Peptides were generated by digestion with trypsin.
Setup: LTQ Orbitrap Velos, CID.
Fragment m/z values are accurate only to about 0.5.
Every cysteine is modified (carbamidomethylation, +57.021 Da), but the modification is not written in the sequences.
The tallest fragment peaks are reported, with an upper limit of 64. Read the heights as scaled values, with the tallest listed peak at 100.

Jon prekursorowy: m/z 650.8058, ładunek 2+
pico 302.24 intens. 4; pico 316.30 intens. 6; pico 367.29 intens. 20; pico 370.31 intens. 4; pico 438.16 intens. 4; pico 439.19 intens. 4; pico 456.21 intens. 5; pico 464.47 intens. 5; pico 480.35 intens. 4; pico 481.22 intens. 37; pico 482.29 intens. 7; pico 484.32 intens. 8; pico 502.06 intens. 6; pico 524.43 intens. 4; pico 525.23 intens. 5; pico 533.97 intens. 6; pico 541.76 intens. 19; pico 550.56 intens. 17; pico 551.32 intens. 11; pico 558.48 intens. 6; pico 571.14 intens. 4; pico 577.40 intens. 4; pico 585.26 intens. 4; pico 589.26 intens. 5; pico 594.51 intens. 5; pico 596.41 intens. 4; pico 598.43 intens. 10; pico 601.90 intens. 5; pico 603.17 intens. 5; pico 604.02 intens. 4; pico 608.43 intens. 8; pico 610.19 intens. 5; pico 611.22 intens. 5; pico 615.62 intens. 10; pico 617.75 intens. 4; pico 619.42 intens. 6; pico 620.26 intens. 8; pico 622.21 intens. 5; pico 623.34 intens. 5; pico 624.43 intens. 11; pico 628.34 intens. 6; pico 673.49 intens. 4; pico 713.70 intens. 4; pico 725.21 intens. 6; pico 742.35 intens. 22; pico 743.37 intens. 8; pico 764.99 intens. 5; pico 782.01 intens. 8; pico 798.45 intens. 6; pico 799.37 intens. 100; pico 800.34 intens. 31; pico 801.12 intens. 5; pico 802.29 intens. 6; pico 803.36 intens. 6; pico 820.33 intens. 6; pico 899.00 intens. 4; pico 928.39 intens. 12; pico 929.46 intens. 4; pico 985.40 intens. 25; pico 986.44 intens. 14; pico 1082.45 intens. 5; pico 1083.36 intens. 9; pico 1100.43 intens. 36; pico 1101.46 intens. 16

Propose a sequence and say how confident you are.
SLDGEGNFNWR[Label:13C(6)]
Posterior probability: 99%

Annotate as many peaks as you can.
367.29 y2, 481.22 y3, 482.29 y3 isotope, 541.76 y9-H2O++, 550.56 y9++, 598.43 y10-H2O++, 628.34 y4, 742.35 y5, 743.37 y5 isotope, 799.37 y6, 800.34 y6 isotope, 802.29 b8-H2O, 820.33 b8, 928.39 y7, 929.46 y7 isotope, 985.40 y8, 986.44 y8 isotope, 1082.45 y9-H2O, 1083.36 y9-NH3, 1100.43 y9, 1101.46 y9 isotope

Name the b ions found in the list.
b8.

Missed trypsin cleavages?
No missed cleavages.

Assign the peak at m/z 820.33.
The peak at m/z 820.33 belongs to b8, i.e. the first 8 residues (SLDGEGNF), charge 1+.

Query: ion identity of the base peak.
The ion at m/z 799.37 is y6, corresponding to the last 6 residues (GNFNWR), charge 1+.